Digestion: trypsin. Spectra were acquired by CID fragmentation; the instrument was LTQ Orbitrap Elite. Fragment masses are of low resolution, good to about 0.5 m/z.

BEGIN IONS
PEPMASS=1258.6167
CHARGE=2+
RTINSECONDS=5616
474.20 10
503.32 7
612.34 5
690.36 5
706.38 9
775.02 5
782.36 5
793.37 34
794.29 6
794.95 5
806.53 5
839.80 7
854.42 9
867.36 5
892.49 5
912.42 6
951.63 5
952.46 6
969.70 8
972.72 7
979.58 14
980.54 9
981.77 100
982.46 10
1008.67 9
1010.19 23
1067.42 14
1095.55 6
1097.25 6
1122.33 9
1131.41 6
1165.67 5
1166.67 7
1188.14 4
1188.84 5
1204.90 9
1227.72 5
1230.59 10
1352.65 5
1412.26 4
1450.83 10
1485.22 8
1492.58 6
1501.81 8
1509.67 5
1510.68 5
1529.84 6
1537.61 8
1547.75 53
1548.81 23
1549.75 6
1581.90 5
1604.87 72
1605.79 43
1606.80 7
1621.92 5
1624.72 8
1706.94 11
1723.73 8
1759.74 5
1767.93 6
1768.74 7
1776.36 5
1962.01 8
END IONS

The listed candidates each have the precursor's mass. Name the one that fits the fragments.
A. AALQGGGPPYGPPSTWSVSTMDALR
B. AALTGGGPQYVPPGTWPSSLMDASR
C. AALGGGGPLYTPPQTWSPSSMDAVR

AALQGGGPPYGPPSTWSVSTMDALR, option A.

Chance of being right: 0.99
Annotation: 474.20 = y4+, 706.38 = y6+, 793.37 = y7+, 892.49 = y8+, 979.58 = y9+, 1165.67 = y10+, 1450.83 = y13+, 1547.75 = y14+, 1604.87 = y15+, 1767.93 = y16+, 1962.01 = y18+, 981.77 = y18++, 1010.19 = y19++, 1067.42 = y21++, 912.42 = b10+, 969.70 = b11+, 1537.61 = b16+, 1624.72 = b17+, 1723.73 = b18+, 1529.84 = y14-H2O+, 1122.33 = y22-H2O++, 951.63 = b11-H2O+, 952.46 = b11-NH3+, 1706.94 = b18-NH3+, 1509.67 = a16+, 794.29 = y7+ isotope, 980.54 = y9+ isotope, 1548.81 = y14+ isotope, 1605.79 = y15+ isotope, 1768.74 = y16+ isotope